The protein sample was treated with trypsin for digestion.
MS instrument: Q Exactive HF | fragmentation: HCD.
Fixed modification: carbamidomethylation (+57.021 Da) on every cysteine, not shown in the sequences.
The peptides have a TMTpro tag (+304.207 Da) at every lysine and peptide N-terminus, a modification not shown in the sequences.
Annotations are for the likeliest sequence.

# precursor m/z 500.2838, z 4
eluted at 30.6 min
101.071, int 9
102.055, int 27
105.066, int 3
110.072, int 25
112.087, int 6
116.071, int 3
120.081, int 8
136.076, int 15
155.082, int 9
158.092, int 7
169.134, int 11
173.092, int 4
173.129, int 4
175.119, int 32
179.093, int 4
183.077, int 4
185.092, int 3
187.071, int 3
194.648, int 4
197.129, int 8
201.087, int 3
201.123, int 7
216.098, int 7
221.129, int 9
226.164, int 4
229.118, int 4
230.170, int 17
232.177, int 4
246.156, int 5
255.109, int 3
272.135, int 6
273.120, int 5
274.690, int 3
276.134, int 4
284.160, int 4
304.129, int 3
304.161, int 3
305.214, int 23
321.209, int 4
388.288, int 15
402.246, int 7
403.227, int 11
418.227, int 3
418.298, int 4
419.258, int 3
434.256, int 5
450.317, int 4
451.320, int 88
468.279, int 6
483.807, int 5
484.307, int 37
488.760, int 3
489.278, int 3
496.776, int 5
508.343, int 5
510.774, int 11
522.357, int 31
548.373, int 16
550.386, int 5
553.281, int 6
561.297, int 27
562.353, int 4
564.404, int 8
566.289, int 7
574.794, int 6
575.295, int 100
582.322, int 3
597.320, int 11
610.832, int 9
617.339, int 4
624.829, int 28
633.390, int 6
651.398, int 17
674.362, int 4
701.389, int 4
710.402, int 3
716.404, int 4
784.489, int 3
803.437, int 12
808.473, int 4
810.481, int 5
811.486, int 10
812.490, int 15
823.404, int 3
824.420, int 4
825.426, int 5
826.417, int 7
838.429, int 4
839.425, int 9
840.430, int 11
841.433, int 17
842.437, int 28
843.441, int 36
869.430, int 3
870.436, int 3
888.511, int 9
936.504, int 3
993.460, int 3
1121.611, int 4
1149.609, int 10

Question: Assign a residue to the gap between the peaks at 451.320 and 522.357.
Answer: The residue mass of alanine (A) is 71.037, which matches the gap of 71.037.

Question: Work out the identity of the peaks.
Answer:
* 101.071 = Q immonium
* 102.055 = E immonium
* 112.087 = R-NH3 immonium
* 216.098 = int. GGT
* 226.164 = y1++
* 305.214 = intact tag
* 403.227 = b4++
* 451.320 = y1
* 510.774 = b7++
* 522.357 = y2
* 566.289 = b8-H2O++
* 575.295 = b8++
* 624.829 = b9++
* 633.390 = y3-H2O
* 651.398 = y3
* 674.362 = b10++

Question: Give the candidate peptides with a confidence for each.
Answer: RTQDGGTEVVEAK [very strong]

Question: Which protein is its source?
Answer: Malate dehydrogenase 1, mitochondrial (At1g53240, Q9ZP06), residues 234 to 246; number of other genes with the same peptide: 7.

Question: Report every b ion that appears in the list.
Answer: b4, b7, b8, b9 and b10.

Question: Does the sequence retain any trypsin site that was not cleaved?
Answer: The number of missed sites is 1: after R1.

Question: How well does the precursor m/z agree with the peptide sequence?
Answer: Calc. m/z 500.2832, error +1.1 ppm.